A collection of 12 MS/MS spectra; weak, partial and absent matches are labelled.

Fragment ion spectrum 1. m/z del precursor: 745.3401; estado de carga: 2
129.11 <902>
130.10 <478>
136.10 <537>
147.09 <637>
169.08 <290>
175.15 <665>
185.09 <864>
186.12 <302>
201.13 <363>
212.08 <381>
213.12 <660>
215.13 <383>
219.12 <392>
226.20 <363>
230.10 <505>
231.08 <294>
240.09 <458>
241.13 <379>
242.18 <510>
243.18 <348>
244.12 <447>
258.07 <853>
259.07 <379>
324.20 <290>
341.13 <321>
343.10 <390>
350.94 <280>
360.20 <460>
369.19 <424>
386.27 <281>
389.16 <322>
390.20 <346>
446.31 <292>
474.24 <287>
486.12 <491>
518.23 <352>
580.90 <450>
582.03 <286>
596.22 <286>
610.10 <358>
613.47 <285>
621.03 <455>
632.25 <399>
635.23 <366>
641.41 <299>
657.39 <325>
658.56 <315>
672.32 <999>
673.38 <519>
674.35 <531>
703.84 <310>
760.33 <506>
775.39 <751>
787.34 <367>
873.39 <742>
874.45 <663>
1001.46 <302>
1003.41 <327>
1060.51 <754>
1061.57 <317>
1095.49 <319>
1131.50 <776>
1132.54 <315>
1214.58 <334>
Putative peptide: Y[+79.9663]IETDIRQDQK as its M+1 isotope (confidence 70%); or YIET[+79.9663]DIRQDQK as its M+1 isotope (confidence 25%)
Neutral mass: 1488.666 Da (M+1 peak)
Annotation (best match): 147.09 = y1; 390.20 = y3; 518.23 = y4; 674.35 = y5; 787.34 = y6; 1003.41 = y8; 1132.54 = y9; 486.12 = b3; 1214.58 = b9; 129.11 = y1-H2O

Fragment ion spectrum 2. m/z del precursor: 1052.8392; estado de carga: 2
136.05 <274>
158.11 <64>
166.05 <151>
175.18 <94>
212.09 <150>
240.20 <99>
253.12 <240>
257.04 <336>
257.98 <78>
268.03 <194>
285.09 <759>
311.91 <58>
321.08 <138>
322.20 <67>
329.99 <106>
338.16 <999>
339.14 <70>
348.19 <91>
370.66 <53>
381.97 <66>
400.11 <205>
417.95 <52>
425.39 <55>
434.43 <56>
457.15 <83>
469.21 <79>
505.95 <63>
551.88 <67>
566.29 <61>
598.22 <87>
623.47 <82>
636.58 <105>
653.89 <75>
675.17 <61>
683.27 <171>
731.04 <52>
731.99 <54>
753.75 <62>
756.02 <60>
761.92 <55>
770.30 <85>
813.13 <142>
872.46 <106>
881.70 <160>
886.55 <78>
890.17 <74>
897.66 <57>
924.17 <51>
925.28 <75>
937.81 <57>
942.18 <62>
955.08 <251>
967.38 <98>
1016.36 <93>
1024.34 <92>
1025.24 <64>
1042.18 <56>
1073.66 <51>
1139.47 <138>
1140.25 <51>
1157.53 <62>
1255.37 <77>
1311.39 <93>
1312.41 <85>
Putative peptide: FHDS[+79.9663]EGDDT[+79.9663]EETEDYR (confidence 95%)
Formula: C79H111N21O43P2
Calculated monoisotopic mass: 2103.6620 Da
Precursor error: +0.9 ppm
Bond coverage: 5 of 15
Species: Mus musculus
Neutral mass: 2103.664 Da
Order not fixed by the main ion series: F1-H2, S4-E11, T12-D14
Annotation: 175.18 = y1; 338.16 = y2; 683.27 = y5; 285.09 = b2; 400.11 = b3; 158.11 = y1-NH3; 321.08 = y2-NH3; 1024.34 = y8-H3PO4; 1139.47 = y9-H3PO4; 1311.39 = y11-H3PO4; 469.21 = b4-H3PO4; 598.22 = b5-H3PO4; 770.30 = b7-H3PO4; 257.04 = a2; 136.05 = imm Y; 1025.24 = y8-H3PO4 M+1; 1312.41 = y11-H3PO4 M+1

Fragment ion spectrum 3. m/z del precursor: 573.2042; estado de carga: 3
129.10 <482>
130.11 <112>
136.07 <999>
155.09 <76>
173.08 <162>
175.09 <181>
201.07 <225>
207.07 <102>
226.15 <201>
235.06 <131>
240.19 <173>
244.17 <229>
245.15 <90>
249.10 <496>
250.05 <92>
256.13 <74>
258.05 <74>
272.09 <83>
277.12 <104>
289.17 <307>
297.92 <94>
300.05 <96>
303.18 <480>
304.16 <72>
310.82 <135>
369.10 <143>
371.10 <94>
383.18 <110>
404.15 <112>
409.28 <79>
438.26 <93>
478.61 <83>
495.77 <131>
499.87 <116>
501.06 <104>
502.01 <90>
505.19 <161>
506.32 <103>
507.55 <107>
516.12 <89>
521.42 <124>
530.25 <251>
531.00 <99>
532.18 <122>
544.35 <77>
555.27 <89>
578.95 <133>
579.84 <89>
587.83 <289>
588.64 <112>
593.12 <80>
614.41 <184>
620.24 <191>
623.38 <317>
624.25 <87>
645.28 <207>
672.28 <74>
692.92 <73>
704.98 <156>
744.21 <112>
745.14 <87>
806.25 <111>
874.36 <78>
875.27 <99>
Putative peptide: LYADS[+79.9663]DS[+79.9663]GEDSDKR (confidence 98%)
Formula: C62H98N18O35P2
Calculated monoisotopic mass: 1716.5917 Da
Precursor error: -0.6 ppm
Bond coverage: 6 of 13
Species: Mus musculus
Neutral mass: 1716.591 Da
Order not fixed by the main ion series: L1-Y2, A3-S7, G8-E9, S11-D12
Annotation: 175.09 = y1; 303.18 = y2; 505.19 = y4; 620.24 = y5; 310.82 = y5 2+; 806.25 = y7; 277.12 = b2; 672.28 = y12-H3PO4 2+; 532.18 = b5-H3PO4; 249.10 = a2; 136.07 = imm Y

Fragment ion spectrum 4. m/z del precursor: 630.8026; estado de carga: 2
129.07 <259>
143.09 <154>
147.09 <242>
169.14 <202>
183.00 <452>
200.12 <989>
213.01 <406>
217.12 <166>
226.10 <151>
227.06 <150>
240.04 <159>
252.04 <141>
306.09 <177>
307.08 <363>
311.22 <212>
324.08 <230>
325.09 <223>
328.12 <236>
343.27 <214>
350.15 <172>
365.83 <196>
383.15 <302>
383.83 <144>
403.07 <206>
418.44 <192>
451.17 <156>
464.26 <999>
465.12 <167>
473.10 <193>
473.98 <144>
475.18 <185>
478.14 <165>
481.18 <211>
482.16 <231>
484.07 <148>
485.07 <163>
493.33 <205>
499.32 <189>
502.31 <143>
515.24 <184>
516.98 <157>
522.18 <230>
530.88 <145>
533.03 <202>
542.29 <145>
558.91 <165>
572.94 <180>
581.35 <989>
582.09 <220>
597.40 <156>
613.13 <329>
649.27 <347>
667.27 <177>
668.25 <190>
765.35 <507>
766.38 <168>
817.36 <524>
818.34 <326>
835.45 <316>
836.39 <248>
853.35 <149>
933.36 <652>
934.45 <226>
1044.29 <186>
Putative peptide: AQQPAPASS[+79.9663]PVK (confidence 85%); or AQQPAPAS[+79.9663]SPVK (confidence 15%)
Formula: C51H86N15O20P
Calculated monoisotopic mass: 1259.5911 Da
Precursor error: -0.4 ppm
Bond coverage: 8 of 11
Species: Mus musculus
Neutral mass: 1259.591 Da
Order not fixed by the main ion series: A1-Q2, S8-S9, P10-V11
Annotation (best match): 147.09 = y1; 343.27 = y3; 597.40 = y5; 668.25 = y6; 765.35 = y7; 383.15 = y7 2+; 836.39 = y8; 933.36 = y9; 200.12 = b2; 328.12 = b3; 129.07 = y1-H2O; 499.32 = y5-H3PO4; 835.45 = y9-H3PO4; 183.00 = b2-NH3; 311.22 = b3-NH3; 478.14 = b5-H2O; 581.35 = parent-H3PO4 2+; 766.38 = y7 M+1; 934.45 = y9 M+1

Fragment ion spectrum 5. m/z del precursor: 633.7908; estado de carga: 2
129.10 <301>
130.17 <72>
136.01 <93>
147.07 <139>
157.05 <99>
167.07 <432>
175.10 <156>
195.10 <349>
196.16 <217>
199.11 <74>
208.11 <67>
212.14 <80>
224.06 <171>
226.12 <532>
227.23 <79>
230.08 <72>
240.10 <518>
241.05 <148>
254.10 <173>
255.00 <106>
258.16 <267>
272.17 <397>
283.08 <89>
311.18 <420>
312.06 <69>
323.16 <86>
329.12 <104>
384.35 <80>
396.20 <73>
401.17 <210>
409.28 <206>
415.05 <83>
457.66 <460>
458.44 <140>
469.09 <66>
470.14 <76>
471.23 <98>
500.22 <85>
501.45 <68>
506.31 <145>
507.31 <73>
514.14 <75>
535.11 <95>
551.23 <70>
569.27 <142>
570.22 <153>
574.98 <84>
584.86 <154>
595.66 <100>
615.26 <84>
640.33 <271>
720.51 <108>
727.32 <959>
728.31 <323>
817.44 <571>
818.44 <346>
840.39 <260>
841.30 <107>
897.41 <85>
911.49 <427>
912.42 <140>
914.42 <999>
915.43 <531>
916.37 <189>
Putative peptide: EQAIS[+79.9663]AVSEPR (confidence 80%); or EQAISAVS[+79.9663]EPR (confidence 20%)
Species: Mus musculus
Neutral mass: 1265.567 Da
Annotation (best match): 175.10 = y1; 272.17 = y2; 401.17 = y3; 258.16 = b2; 329.12 = b3; 157.05 = y1-H2O; 254.10 = y2-H2O; 384.35 = y3-NH3; 471.23 = y4-NH3; 570.22 = y5-NH3; 640.33 = y6-H2O; 727.32 = y7-H3PO4; 840.39 = y8-H3PO4; 911.49 = y9-H3PO4; 240.10 = b2-H2O; 311.18 = b3-H2O; 897.41 = b9-H3PO4; 230.08 = a2; 569.27 = y10 2+ or y5-H2O; 584.86 = parent-H3PO4 2+; 728.31 = y7-H3PO4 M+1; 841.30 = y8-H3PO4 M+1; 912.42 = y9-H3PO4 M+1

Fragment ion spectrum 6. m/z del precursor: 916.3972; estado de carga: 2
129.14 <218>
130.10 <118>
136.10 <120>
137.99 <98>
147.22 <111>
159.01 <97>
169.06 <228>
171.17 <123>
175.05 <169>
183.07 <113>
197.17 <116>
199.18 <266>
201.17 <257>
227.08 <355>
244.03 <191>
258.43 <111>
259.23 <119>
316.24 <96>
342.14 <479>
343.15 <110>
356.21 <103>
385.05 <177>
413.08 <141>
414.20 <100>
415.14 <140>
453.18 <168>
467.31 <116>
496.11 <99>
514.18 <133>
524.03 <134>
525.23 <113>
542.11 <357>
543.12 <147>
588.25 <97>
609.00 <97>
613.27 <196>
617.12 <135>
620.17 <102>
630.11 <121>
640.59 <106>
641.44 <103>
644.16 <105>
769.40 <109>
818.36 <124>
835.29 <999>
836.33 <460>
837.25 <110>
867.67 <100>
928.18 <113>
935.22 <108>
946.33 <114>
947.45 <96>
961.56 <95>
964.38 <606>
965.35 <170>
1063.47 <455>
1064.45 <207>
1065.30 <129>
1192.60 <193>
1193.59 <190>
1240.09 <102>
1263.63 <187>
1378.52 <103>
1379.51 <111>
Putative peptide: unassigned
Neutral mass: 1830.780 Da

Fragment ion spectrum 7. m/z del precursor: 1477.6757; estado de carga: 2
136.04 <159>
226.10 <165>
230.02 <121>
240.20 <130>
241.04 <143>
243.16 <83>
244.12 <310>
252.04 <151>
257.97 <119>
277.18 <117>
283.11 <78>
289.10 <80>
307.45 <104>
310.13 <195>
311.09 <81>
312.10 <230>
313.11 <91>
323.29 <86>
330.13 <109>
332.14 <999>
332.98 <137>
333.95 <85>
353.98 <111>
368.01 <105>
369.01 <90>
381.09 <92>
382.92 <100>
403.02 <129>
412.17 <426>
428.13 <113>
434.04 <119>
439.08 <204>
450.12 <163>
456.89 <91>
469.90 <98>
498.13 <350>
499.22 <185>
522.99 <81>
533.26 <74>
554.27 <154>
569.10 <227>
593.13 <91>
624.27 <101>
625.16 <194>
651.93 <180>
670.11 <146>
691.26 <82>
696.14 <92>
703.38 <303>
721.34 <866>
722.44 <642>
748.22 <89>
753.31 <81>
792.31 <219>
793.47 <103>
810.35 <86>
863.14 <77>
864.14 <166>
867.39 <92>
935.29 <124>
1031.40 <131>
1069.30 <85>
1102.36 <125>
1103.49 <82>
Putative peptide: unidentified
Neutral mass: 2953.337 Da

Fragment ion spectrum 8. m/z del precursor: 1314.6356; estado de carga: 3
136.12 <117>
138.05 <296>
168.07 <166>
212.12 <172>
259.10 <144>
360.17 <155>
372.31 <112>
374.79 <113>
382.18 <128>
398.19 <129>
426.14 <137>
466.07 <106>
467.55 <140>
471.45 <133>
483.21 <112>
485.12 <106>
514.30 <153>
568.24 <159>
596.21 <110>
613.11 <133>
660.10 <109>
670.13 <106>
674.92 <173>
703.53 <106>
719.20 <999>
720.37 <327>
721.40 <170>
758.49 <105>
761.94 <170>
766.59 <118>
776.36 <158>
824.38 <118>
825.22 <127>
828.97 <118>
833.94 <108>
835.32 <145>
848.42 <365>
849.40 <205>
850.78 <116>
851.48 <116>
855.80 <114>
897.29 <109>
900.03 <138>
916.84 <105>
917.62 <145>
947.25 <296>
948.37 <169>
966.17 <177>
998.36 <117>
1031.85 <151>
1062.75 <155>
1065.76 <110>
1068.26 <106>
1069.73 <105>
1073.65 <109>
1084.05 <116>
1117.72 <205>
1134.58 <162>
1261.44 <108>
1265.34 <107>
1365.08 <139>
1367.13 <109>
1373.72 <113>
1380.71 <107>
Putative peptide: none found
Neutral mass: 3940.885 Da

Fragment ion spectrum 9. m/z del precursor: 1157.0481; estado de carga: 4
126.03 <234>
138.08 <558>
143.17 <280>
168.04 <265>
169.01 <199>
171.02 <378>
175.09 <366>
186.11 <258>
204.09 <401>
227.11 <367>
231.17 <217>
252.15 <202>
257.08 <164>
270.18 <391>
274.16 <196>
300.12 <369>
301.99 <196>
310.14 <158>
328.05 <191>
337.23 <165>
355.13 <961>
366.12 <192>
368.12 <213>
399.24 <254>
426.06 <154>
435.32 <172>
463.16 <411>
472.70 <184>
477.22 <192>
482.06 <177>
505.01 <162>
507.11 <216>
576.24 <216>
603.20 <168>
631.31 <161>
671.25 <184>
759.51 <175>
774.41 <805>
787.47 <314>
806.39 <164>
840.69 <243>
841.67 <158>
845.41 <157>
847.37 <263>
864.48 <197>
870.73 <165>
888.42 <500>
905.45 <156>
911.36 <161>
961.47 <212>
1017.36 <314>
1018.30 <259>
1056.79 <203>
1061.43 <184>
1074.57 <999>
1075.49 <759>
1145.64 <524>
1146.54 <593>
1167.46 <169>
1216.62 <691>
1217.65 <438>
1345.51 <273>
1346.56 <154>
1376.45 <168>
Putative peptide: unassigned
Neutral mass: 4624.163 Da

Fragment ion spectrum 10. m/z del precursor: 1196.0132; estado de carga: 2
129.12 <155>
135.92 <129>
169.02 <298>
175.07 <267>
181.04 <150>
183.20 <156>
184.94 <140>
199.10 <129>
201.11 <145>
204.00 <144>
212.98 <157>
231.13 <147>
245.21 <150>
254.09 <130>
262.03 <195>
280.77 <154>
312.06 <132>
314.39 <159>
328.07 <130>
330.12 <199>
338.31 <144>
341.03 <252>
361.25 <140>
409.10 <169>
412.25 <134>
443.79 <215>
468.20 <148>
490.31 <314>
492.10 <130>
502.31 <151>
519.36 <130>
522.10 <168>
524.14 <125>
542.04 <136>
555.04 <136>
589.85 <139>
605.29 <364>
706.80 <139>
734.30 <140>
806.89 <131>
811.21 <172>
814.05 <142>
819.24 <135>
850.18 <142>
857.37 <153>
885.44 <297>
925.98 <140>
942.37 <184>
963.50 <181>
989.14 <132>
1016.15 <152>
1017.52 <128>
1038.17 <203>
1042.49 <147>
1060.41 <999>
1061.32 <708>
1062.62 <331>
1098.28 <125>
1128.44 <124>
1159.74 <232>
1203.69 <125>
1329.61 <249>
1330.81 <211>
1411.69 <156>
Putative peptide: no peptide assigned
Neutral mass: 2390.012 Da

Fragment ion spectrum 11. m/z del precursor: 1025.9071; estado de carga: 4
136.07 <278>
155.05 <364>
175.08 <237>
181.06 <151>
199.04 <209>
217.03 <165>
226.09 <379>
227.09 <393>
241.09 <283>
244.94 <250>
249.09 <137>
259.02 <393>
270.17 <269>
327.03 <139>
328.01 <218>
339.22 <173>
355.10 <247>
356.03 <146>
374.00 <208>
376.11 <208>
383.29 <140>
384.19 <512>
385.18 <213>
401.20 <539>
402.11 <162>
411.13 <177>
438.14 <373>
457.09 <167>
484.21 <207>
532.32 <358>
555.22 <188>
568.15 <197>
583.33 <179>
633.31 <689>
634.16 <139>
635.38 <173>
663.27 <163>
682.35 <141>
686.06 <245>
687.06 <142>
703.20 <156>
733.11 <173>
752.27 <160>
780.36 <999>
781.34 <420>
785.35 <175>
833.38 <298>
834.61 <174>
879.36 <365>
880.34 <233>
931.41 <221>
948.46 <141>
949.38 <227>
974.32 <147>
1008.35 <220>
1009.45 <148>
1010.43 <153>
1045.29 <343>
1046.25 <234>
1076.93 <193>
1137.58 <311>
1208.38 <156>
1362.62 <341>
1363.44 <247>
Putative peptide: LRS[+79.9663]VSKS[+79.9663]EPEDDIES[+79.9663]PDY[+79.9663]IEEPGAEEVFTMPER (confidence 65%); or LRS[+79.9663]VS[+79.9663]KSEPEDDIES[+79.9663]PDY[+79.9663]IEEPGAEEVFTMPER (confidence 15%); or LRS[+79.9663]VS[+79.9663]KS[+79.9663]EPEDDIES[+79.9663]PDYIEEPGAEEVFTMPER (confidence 10%); or LRSVS[+79.9663]KS[+79.9663]EPEDDIES[+79.9663]PDY[+79.9663]IEEPGAEEVFTMPER (confidence 5%)
Species: Mus musculus
Neutral mass: 4099.599 Da
Annotation (best match): 175.08 = y1; 401.20 = y3; 532.32 = y4; 633.31 = y5; 780.36 = y6; 879.36 = y7; 1008.35 = y8; 1137.58 = y9; 1362.62 = y12; 270.17 = b2; 136.07 = b2 2+; 376.11 = b6 2+; 752.27 = b12 2+; 384.19 = y3-NH3; 339.22 = b3-H3PO4; 949.38 = b8-H3PO4; 402.11 = y3 M+1; 634.16 = y5 M+1; 781.34 = y6 M+1; 880.34 = y7 M+1; 1009.45 = y8 M+1; 1363.44 = y12 M+1

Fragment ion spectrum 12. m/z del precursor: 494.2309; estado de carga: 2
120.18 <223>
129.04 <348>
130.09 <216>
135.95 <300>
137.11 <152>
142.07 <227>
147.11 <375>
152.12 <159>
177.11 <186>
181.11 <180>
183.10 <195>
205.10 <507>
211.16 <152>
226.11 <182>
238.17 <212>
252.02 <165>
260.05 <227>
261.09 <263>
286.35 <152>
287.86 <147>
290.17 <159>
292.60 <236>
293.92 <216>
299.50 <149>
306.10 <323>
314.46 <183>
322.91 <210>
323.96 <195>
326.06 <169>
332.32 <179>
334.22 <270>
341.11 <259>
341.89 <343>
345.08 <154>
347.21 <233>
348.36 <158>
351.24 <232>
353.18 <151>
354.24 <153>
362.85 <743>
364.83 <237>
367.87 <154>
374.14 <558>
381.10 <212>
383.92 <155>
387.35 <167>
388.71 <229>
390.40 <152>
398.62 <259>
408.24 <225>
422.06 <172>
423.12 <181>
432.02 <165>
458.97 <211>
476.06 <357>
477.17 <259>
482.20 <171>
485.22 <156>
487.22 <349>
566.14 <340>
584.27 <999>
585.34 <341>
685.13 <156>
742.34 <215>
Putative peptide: FGTPLSAS[+79.9663]K (confidence 85%); or FGTPLS[+79.9663]ASK (confidence 15%)
Formula: C41H67N10O16P
Calculated monoisotopic mass: 986.4474 Da
Precursor error: -0.2 ppm
Bond coverage: 3 of 8
Species: Mus musculus
Neutral mass: 986.447 Da
Order not fixed by the main ion series: F1-G2, P4-S8
Annotation (best match): 147.11 = y1; 341.89 = y6 2+; 205.10 = b2; 306.10 = b3; 129.04 = y1-H2O; 374.14 = y4-H3PO4; 487.22 = y5-H3PO4; 584.27 = y6-H3PO4; 742.34 = y8-H3PO4; 177.11 = a2; 485.22 = parent-H2O 2+

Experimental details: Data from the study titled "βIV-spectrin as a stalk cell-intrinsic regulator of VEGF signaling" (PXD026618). The analysed material came from Mus musculus. The study asks how the cytoskeletal protein betaIV-spectrin regulates sprouting angiogenesis and VEGF receptor 2 signaling. Proteomes and phosphoproteomes of control and betaIV-spectrin knockdown (shRNA) mouse embryonic endothelial cells were compared by label-free LC-MS/MS. MS used: Orbitrap Fusion Lumos. Low-resolution MS/MS; allow 0.5 m/z on fragment masses.